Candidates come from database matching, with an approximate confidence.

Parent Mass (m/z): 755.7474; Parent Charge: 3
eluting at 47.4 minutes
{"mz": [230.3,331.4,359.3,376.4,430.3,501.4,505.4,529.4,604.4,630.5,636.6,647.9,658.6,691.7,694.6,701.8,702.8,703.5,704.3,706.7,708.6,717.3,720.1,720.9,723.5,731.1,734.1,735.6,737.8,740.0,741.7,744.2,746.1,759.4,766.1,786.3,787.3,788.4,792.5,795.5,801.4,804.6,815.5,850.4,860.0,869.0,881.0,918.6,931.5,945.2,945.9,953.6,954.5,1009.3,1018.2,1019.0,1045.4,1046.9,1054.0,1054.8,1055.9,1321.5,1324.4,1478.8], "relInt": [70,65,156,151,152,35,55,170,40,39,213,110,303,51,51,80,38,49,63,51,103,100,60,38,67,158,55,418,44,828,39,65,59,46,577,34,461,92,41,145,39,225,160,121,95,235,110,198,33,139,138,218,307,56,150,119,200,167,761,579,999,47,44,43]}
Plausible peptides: {"[TMT6plex]-EAVEEPSSK[TMT6plex]DVMEK[TMT6plex]": "near certain, 99%"}
Mods: a TMT 6/10/11-plex tag on the N-terminus, a TMT 6/10/11-plex tag on K9 and a TMT 6/10/11-plex tag on K14; Molecular formula: C89[13C]12H168N19[15N]3O33S; Cleavages seen: 13 of 13; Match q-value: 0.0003; Observed mass: 2264.220 Da; Stretches of unproven order: none
Peak identities:
331.4,a_1
359.3,b_1
376.4,y_1
430.3,b_2
501.4,a_3
505.4,y_2
529.4,b_3
604.4,y_6 2+
636.6,y_13 3+ or y_3
647.9,y_7 2+
658.6,b_4
691.7,y_8 2+
708.6,b_9 2+
731.1,y_9-H2O 2+
735.6,y_4
740.0,y_9 2+
766.1,b_10 2+
787.3,b_5
788.4,b_5 isotope
795.5,y_10-H2O 2+
804.6,y_10 2+
815.5,b_11 2+
860.0,y_11-H2O 2+
869.0,y_11 2+
881.0,b_12 2+
918.6,y_12 2+
945.2,y_13-H2O 2+
945.9,b_13 2+
953.6,b_7-H2O
954.5,y_13 2+
1478.8,y_9

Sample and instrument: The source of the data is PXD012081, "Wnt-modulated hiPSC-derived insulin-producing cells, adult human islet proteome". The material is from Homo sapiens. Sample details: run type: fraction series; material: hiPSC-derived pancreatic endocrine cells and adult pancreatic islets (mixed in TMT pool); extract: basic pH reversed-phase peptide fraction. Proteolysis was carried out with trypsin. Mass spectrometer Orbitrap Fusion, fragmentation CID. Fragment masses are of low resolution, good to about 0.5 m/z.